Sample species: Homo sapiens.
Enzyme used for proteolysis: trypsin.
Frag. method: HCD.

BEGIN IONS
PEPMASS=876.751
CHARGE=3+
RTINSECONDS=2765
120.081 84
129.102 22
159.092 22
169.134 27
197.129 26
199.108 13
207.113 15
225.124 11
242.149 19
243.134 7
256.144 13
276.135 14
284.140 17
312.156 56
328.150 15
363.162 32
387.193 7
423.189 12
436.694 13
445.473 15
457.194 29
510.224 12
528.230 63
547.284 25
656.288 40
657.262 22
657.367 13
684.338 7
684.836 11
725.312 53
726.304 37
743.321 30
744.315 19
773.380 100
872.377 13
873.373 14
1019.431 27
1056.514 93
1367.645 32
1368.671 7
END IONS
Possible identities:
  [Acetyl]-TGEEAQSFQLQPVDPWPEGQSQK: weak, 60%
Precursor neutral mass: 2627.231 Da
Assigned peaks:
mz,ion
773.380,y7
1056.514,y9
120.081,imm(F)
312.156,int PVD
547.284,y5
129.102,y1-H2O
159.092,imm(W)
684.836,y12++ isotope
387.193,y7++
684.338,y12++